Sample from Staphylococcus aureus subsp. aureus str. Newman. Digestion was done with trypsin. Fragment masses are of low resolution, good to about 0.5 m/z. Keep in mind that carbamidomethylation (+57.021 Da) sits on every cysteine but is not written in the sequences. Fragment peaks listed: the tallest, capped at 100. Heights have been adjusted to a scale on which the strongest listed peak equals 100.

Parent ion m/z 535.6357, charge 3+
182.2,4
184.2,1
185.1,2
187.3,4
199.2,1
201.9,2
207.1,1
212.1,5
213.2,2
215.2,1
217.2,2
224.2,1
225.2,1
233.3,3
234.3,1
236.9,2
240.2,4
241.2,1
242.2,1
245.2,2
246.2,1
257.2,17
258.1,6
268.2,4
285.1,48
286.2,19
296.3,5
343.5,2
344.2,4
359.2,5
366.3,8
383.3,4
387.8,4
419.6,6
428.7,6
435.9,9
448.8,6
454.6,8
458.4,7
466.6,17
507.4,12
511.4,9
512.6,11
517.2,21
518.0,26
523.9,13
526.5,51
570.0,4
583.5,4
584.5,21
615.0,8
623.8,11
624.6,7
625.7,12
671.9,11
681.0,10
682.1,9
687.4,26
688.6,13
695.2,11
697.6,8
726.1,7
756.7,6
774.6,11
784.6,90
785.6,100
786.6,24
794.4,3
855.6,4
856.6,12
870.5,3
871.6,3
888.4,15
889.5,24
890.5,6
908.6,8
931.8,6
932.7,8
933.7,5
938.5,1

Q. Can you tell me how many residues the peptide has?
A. 14 residues in total.

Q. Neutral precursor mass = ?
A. It comes to 1603.885 Da, via (m/z − 1.00728) × 3.

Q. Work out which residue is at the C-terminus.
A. It is lysine (K).

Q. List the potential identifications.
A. MLNPPLNQLTSQIK(+8)
Probability: 0.98
Other candidates: none close

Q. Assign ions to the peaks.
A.
- y2, 268.2
- b3, 359.2
- b8++, 454.6
- b9++, 511.4
- y9-H2O++, 518.0
- y9++, 526.5
- y5, 584.5
- y11++, 623.8
- y12-H2O++, 671.9
- y12++, 681.0
- y6, 697.6
- b13++, 726.1
- b8, 908.6

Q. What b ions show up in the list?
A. b3, b8, b9 and b13.

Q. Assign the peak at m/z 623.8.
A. The peak at m/z 623.8 belongs to y11++, i.e. the last 11 residues (PPLNQLTSQIK), charge 2+.

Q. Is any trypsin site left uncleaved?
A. None.